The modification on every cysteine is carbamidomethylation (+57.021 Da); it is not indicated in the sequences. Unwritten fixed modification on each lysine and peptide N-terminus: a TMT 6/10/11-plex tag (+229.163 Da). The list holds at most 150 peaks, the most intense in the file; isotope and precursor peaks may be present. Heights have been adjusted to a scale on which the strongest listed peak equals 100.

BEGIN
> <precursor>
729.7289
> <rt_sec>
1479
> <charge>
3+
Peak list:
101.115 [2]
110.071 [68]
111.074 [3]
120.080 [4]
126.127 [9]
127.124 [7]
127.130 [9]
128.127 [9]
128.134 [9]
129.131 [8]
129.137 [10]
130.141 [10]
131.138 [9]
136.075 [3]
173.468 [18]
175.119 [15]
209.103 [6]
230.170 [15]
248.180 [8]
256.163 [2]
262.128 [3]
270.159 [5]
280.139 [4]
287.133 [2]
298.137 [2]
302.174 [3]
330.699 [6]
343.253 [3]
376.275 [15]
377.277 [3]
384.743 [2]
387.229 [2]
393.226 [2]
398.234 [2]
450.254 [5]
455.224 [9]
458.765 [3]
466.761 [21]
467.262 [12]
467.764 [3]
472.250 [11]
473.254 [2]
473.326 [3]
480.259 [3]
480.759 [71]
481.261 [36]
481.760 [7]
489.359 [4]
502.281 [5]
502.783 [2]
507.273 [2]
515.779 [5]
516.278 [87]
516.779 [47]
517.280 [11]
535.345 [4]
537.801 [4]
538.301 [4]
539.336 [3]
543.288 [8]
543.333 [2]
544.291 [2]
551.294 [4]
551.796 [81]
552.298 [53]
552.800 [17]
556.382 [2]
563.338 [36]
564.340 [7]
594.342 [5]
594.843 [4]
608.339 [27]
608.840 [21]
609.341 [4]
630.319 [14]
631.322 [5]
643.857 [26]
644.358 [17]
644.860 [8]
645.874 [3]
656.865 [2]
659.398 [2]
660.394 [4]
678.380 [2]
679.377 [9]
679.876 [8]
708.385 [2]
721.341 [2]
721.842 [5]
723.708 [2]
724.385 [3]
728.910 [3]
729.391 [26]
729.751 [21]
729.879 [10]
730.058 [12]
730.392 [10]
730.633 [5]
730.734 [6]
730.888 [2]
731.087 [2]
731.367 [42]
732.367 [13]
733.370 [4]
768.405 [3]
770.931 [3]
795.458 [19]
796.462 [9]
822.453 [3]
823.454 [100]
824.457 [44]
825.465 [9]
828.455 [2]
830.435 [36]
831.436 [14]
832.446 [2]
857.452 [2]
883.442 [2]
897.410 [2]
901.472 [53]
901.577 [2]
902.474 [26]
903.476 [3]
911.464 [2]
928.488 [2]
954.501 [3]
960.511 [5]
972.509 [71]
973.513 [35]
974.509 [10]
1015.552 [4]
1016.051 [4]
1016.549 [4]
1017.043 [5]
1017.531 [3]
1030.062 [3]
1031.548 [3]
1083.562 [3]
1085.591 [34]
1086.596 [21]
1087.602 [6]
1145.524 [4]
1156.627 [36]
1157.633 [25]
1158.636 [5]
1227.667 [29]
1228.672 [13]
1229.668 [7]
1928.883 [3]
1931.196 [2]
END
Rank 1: YGLPYHAALAAVTSAPAER
Confidence in the match: 99%
Modifications: only the fixed ones; Matched intensity: 81%; Protein: Amidohydrolase-related domain-containing protein (CTHT_0019320, G0S318); Protein positions: 497-515; Precursor neutral mass: 2186.165 Da; Order not fixed by the main ion series: Y1-G2, P16-E18
Assigned peaks:
110.071	H immonium
111.074	H immonium isotope
126.127	reporter ion
127.124	reporter ion
127.130	reporter ion
128.127	reporter ion
128.134	reporter ion
129.131	reporter ion
129.137	reporter ion
130.141	reporter ion
131.138	reporter ion
136.075	Y immonium
175.119	y(1)
209.103	int HA
230.170	whole tag
256.163	int AAL
280.139	int HAA
287.133	y(2)-NH3
298.137	int PAE
393.226	int HAAL
450.254	b(2)
455.224	y(4)-NH3
472.250	y(4)
473.254	y(4) isotope
480.759	b(6) 2+
481.261	b(6) 2+ isotope
481.760	b(6) 2+ 2nd isotope
507.273	b(7)-H2O 2+
516.278	b(7) 2+
516.779	b(7) 2+ isotope
517.280	b(7) 2+ 2nd isotope
535.345	a(3)
543.288	y(5)
544.291	y(5) isotope
551.796	b(8) 2+
552.298	b(8) 2+ isotope
552.800	b(8) 2+ 2nd isotope
563.338	b(3)
564.340	b(3) isotope
608.339	b(9) 2+
608.840	b(9) 2+ isotope
609.341	b(9) 2+ 2nd isotope
630.319	y(6)
631.322	y(6) isotope
643.857	b(10) 2+
644.358	b(10) 2+ isotope
644.860	b(10) 2+ 2nd isotope
660.394	b(4)
679.377	b(11) 2+
679.876	b(11) 2+ isotope
731.367	y(7)
732.367	y(7) isotope
733.370	y(7) 2nd isotope
795.458	a(5)
796.462	a(5) isotope
823.454	b(5)
824.457	b(5) isotope
825.465	b(5) 2nd isotope
830.435	y(8)
831.436	y(8) isotope
832.446	y(8) 2nd isotope
901.472	y(9)
902.474	y(9) isotope
903.476	y(9) 2nd isotope
954.501	y(10)-H2O
960.511	b(6)
972.509	y(10)
973.513	y(10) isotope
974.509	y(10) 2nd isotope
1031.548	b(7)
1085.591	y(11)
1086.596	y(11) isotope
1087.602	y(11) 2nd isotope
1156.627	y(12)
1157.633	y(12) isotope
1158.636	y(12) 2nd isotope
1227.667	y(13)
1228.672	y(13) isotope
1229.668	y(13) 2nd isotope

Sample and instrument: Taxonomy: Thermochaetoides thermophila. Sample details: strain: CGMCC 3.17990; material: mycelium; medium: CCM medium; time: 3 days growth; temperature: 30, 50 and 55 °C mixed in one TMT set; fraction: 4. Enzyme used for proteolysis: trypsin. MS2 spectra: HCD, acquired on Q Exactive Plus.